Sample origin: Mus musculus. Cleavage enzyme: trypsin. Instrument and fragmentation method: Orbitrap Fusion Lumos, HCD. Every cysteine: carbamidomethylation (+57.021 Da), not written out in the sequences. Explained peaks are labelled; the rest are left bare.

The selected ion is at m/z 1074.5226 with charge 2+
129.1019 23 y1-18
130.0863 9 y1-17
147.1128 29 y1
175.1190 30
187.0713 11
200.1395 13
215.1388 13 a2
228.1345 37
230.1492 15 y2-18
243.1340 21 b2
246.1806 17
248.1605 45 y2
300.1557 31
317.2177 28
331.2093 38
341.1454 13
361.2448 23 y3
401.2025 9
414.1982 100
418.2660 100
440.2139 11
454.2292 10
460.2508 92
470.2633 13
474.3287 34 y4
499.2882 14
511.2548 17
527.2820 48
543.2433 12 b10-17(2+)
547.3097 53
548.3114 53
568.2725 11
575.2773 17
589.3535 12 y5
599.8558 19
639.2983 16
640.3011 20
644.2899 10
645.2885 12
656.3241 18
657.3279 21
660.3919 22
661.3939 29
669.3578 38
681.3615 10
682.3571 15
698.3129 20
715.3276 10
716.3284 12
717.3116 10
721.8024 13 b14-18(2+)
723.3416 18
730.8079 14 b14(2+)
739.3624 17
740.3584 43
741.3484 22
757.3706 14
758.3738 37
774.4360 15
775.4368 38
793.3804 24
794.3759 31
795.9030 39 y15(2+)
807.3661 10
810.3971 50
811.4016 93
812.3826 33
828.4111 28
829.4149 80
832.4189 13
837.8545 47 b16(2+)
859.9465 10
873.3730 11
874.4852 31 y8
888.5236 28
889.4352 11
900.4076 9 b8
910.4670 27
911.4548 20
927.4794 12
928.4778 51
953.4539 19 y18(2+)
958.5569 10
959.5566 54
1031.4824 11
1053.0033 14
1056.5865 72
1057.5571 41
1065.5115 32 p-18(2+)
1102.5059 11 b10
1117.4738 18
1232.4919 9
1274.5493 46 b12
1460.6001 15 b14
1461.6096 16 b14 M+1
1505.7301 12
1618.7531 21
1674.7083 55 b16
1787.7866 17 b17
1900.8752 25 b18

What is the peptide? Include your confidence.
IEEAN(deam)GRETTGDGEVDLLTK
Posterior probability: 95%
Could also be: none in contention